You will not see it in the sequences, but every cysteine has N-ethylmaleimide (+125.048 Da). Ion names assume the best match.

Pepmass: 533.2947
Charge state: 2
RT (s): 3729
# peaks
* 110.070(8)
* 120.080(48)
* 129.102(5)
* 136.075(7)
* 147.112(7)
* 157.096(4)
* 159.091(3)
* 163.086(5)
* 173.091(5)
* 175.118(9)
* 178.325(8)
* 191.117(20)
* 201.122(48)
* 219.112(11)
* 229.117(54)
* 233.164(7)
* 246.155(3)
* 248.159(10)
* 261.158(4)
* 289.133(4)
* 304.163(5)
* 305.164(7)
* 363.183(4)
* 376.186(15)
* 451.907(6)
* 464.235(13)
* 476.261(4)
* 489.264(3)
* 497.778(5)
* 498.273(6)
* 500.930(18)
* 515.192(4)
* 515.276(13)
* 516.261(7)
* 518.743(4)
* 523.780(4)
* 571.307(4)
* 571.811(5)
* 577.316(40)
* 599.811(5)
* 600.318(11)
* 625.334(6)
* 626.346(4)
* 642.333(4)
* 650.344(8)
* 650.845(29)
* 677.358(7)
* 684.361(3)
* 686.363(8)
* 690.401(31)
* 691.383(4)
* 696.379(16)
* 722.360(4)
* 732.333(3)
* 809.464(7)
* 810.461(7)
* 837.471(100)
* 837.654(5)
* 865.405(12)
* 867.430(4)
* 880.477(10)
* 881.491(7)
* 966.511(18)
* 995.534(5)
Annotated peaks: y1 +K (147.112) | y2 +T (248.159) | y3 +D (363.183) | y4 +T (464.235) | y5 +L (577.316) | y6 +L (690.401) | y7 +F (837.471) | y8 +E (966.511) | b2 +VE (229.117) | b3 +F (376.186) | b4 +L (489.264) | y1-H2O (129.102) | a2 (201.122) | int FL-CO (233.164) | int FL (261.158) | immonium F (120.080)
Assignment: VEFLLTDTK
P(correct): 0.99
Could also be: nothing close
Theoretical neutral mass: 1064.5754 Da | Precursor error: -0.5 ppm | Cleavages seen: 8 of 8 | Precursor neutral mass: 1064.575 Da

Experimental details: The study covers Yarrowia lipolytica and Rhodotorula toruloides. Sample details: strain: IFO0880; material: cells; method: label-free data-dependent acquisition, Orbitrap Fusion Lumos. For digestion, trypsin was used. Spectra were acquired by HCD fragmentation.